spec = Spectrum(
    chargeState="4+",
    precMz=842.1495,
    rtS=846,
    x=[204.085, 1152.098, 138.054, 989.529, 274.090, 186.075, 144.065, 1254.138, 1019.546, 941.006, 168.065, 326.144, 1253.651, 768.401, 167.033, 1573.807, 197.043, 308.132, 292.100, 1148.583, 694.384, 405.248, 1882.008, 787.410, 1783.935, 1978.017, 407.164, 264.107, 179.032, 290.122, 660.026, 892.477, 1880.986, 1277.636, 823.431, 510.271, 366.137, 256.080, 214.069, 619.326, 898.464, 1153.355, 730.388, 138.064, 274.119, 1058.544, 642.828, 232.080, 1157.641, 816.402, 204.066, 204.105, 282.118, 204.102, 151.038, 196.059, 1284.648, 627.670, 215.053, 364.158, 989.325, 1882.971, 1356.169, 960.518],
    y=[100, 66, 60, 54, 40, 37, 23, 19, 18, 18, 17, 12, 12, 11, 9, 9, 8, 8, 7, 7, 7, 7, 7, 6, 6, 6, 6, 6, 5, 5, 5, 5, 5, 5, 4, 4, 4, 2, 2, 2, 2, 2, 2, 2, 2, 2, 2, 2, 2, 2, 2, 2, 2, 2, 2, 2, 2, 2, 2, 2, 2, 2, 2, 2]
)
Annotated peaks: 510.271 y4 | 694.384 y6 | 823.431 y7 | 1019.546 y9 | 1148.583 y10 | 1277.636 y11 | 1573.807 y14 | 787.410 y14^2 | 1783.935 y16 | 892.477 y16^2 | 1880.986 y17 | 941.006 y17^2 | 627.670 y17^3 | 989.529 y18^2 | 660.026 y18^3 | 326.144 b3 | 730.388 b7 | 898.464 b9 | 1284.648 b12 | 642.828 b12^2 | 308.132 b3-H2O | 138.054 oxonium HexNAc fragment | 144.065 oxonium HexNAc fragment | 168.065 oxonium HexNAc-2H2O | 186.075 oxonium HexNAc-H2O | 204.085 oxonium HexNAc | 274.090 oxonium NeuAc-H2O | 292.100 oxonium NeuAc | 366.137 oxonium HexHexNAc | 768.401 Y0^3 | 1152.098 Y0^2 | 1253.651 Y1^2 | 405.248 internal PPPL
Top candidate: STHPPPLPAKEEPVEALTFSR plus O-linked sugar of composition HexNAc3Hex1NeuAc1 (+1062.386 Da), site not determined
Chance of being right: 0.90
Precursor neutral mass: 3364.569 Da

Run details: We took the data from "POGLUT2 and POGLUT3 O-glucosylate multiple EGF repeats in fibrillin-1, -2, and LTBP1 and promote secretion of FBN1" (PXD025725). The analysed material came from Homo sapiens. Conditions of this sample: strain: HEK293T; material: recombinant protein purified from conditioned medium; genotype: wild type; protein: LTBP1. Cleaved with trypsin. Run on Q Exactive, fragmented with HCD.